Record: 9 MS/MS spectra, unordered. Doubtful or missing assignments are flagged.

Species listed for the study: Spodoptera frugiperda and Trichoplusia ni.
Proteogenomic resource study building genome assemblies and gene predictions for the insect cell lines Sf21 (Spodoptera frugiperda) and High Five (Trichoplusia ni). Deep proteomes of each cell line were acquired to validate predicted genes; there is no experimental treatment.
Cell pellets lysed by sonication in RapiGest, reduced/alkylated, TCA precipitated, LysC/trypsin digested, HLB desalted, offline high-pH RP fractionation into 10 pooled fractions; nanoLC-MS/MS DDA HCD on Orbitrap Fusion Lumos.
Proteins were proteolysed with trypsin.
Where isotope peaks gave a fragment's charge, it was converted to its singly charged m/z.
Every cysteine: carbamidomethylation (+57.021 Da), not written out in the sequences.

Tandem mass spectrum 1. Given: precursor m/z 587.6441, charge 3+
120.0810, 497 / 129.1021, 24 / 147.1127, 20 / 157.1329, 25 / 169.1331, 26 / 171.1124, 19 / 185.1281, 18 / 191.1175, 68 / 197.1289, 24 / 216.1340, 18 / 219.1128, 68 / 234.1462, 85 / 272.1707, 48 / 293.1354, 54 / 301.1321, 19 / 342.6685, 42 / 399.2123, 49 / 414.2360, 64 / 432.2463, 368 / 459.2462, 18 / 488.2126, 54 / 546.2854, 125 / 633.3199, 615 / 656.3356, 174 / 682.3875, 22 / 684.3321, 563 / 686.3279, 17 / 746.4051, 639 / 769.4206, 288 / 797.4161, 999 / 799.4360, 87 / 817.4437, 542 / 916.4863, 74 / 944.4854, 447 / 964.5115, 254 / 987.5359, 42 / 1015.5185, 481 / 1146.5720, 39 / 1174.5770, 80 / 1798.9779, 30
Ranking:
1. N[+0.9840]TDRPVIFALSNPTSK [good, 95%]
PTMs: deamidation on N1
Molecular formula: C77H125N21O26
Matched peaks: 120.0810 [imm. F]; 129.1021 [y_1-H2O]; 147.1127 [y_1]; 157.1329 [AL-CO internal]; 169.1331 [PV-CO internal]; 185.1281 [AL internal]; 191.1175 [FA-CO internal]; 197.1289 [PV internal]; 216.1340 [y_2-H2O]; 219.1128 [FA internal]; 234.1462 [y_2]; 293.1354 [b_5++]; 342.6685 [b_6++]; 399.2123 [b_7++]; 414.2360 [y_4-H2O]; 432.2463 [y_4]; 488.2126 [b_4]; 546.2854 [y_5]; 633.3199 [y_6]; 656.3356 [b_12-H2O++]; 684.3321 [b_6]; 746.4051 [y_7]; 769.4206 [a_7]; 797.4161 [b_7]; 799.4360 [y_8-H2O]; 817.4437 [y_8]; 916.4863 [a_8]; 944.4854 [b_8]; 964.5115 [y_9]; 1015.5185 [b_9]

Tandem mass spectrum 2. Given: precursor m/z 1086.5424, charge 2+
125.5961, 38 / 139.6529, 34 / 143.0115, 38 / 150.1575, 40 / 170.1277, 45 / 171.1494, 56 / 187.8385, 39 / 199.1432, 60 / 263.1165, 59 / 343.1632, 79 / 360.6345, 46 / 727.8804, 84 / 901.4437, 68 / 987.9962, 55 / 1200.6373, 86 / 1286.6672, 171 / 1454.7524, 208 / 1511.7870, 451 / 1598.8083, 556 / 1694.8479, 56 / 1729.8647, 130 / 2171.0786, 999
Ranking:
1. VVGDAMSGPASLGAERPLSGGDK isolated at M+1 [good, 90%]
PTMs: none
Molecular formula: C90H151N27O33S
Matched peaks: 171.1494 [a_2]; 199.1432 [b_2]; 727.8804 [y_15++]; 1286.6672 [y_13]; 1454.7524 [y_15]; 1511.7870 [y_16]; 1598.8083 [y_17]; 2171.0786 [parent]

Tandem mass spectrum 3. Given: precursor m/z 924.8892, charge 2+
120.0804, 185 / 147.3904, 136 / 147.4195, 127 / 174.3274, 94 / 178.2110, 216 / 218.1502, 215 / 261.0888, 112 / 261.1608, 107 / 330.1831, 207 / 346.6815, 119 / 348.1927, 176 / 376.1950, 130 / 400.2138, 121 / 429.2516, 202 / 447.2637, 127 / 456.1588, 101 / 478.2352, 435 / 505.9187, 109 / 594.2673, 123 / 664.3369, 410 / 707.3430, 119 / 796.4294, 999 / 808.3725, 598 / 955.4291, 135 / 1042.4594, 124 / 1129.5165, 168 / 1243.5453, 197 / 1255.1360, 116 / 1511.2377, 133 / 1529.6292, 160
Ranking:
1. GN[+0.9840]FGGGGGGGSSFGGGNFSGGR isolated at M+1 [good, 90%]
PTMs: deamidation on N2
Molecular formula: C76H106N26O29
Matched peaks: 120.0804 [imm. F]; 376.1950 [y_4]; 808.3725 [y_9]; 955.4291 [y_10]; 1042.4594 [y_11]; 1129.5165 [y_12]; 1243.5453 [y_14]

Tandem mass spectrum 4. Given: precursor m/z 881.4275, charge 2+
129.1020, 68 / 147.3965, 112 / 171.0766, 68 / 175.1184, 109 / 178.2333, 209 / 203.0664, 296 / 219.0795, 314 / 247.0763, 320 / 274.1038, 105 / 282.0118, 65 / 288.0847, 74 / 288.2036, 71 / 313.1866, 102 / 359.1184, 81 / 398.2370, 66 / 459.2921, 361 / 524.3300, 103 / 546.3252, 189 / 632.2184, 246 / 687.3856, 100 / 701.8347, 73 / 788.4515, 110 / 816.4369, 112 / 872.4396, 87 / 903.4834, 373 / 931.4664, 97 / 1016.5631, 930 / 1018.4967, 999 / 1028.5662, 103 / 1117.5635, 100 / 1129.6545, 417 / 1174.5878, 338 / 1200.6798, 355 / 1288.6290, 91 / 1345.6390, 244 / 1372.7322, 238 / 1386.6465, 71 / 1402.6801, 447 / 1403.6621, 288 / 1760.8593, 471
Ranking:
1. SDADGDAIIDEISPSKK isolated at M+1 [good, 90%]
PTMs: none
Molecular formula: C73H121N19O31
Matched peaks: 129.1020 [y_1-H2O]; 203.0664 [b_2]; 274.1038 [b_3]; 288.0847 [DGD internal]; 313.1866 [PSK internal]; 359.1184 [DADG internal]; 459.2921 [y_4]; 546.3252 [y_5]; 632.2184 [b_7]; 788.4515 [y_7]; 903.4834 [y_8]; 1016.5631 [y_9]; 1129.6545 [y_10]; 1200.6798 [y_11]; 1372.7322 [y_13]; 1760.8593 [parent]

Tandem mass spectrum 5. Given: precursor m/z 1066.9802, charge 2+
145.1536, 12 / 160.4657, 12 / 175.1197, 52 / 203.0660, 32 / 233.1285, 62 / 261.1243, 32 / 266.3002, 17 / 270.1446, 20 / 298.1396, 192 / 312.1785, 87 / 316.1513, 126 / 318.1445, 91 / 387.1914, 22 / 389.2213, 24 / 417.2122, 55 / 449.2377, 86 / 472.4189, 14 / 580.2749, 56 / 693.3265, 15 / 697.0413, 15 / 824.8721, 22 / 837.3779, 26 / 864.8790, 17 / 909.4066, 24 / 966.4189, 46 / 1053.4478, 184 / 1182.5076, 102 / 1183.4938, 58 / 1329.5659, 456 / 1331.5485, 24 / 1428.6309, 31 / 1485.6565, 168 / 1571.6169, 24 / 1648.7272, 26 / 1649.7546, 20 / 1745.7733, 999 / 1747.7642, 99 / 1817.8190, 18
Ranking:
1. DSLAPYGVFESEQEMHHR isolated at M+1 [firm, 99%]
PTMs: none
Molecular formula: C92H134N26O31S
Matched peaks: 175.1197 [y_1]; 203.0660 [b_2]; 233.1285 [PY-CO internal]; 261.1243 [PY internal]; 298.1396 [b_3-H2O]; 312.1785 [y_2]; 316.1513 [b_3]; 318.1445 [PYG internal]; 387.1914 [b_4]; 417.2122 [PYGV internal]; 449.2377 [y_3]; 580.2749 [y_4]; 693.3265 [PYGVFE internal]; 824.8721 [y_13++]; 837.3779 [y_6]; 864.8790 [y_14-NH3++]; 966.4189 [y_7]; 1053.4478 [y_8]; 1182.5076 [y_9]; 1329.5659 [y_10]; 1428.6309 [y_11]; 1485.6565 [y_12]; 1648.7272 [y_13]; 1745.7733 [y_14]

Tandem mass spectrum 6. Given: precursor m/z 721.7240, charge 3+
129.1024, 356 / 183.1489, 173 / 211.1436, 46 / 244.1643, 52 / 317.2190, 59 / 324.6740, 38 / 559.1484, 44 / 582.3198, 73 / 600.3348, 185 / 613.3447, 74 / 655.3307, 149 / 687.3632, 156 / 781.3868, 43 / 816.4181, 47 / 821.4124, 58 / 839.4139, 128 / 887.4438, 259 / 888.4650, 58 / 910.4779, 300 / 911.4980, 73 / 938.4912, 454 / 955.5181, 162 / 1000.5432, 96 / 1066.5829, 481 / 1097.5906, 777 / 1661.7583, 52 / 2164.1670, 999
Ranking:
1. RW[+15.9949]QPAPSVKPIAESPGELGK [tentative, 60%]
2. RWQP[+15.9949]APSVKPIAESPGELGK [speculative, 10%]
3. other [speculative, 30%]
Matched peaks (first sequence): 129.1024 [y_1-H2O]; 183.1489 [PI-CO internal]; 211.1436 [PI internal]; 317.2190 [y_3]; 582.3198 [b_10++]; 600.3348 [y_6]; 613.3447 [y_12++]; 655.3307 [b_5]; 687.3632 [y_7]; 816.4181 [y_8]; 821.4124 [b_7-H2O]; 839.4139 [b_7]; 887.4438 [y_9]; 938.4912 [b_8]; 1000.5432 [y_10]; 1066.5829 [b_9]; 1097.5906 [y_11]

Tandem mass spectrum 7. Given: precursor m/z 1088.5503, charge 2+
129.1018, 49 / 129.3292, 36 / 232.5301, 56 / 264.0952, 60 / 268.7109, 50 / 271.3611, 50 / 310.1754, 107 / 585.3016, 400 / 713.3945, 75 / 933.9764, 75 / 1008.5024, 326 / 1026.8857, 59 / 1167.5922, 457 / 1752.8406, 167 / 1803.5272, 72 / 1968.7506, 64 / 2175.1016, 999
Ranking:
1. RAELDKPLEDPSTGNEIYK isolated at M+1 [good, 90%]
PTMs: none
Molecular formula: C94H151N25O34
Matched peaks: 129.1018 [y_1-H2O]; 310.1754 [y_2]; 585.3016 [b_5]; 713.3945 [b_6]; 1008.5024 [y_9]; 1167.5922 [b_10]; 1752.8406 [b_16]; 2175.1016 [parent]

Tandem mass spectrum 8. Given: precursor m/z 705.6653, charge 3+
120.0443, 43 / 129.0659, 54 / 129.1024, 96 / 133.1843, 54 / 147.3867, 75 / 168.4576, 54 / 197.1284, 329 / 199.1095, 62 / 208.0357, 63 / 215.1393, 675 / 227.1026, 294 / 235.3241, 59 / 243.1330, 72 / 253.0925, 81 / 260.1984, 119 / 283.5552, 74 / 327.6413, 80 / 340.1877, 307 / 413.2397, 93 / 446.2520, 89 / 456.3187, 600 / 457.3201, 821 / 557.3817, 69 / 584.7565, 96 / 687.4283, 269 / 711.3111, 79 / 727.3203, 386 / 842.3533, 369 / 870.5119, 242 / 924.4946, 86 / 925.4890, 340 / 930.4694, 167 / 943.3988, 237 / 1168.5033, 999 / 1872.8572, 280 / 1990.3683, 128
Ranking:
1. EIPEIIHDPQTN[+0.9840]CTYQR [good, 90%]
PTMs: deamidation on N12
Molecular formula: C90H139N25O32S
Matched peaks: 199.1095 [PE-CO internal]; 215.1393 [a_2]; 227.1026 [PE internal]; 243.1330 [b_2]; 253.0925 [HD internal]; 340.1877 [b_3]; 584.7565 [y_9++]; 727.3203 [y_5]; 842.3533 [y_6]; 943.3988 [y_7]; 1168.5033 [y_9]; 1872.8572 [y_15]

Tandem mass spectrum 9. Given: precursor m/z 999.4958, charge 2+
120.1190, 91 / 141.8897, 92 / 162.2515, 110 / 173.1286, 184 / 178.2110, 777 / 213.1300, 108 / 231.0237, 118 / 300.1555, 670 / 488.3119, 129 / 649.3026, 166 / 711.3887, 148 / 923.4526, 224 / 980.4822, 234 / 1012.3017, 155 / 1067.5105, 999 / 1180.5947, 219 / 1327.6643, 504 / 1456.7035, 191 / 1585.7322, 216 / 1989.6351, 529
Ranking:
1. LADLEEFISGPN[+0.9840]HADIQK [good, 95%]
PTMs: deamidation on N12
Molecular formula: C88H136N22O31
Matched peaks: 300.1555 [b_3]; 923.4526 [y_8]; 980.4822 [y_9]; 1067.5105 [y_10]; 1180.5947 [y_11]; 1327.6643 [y_12]; 1456.7035 [y_13]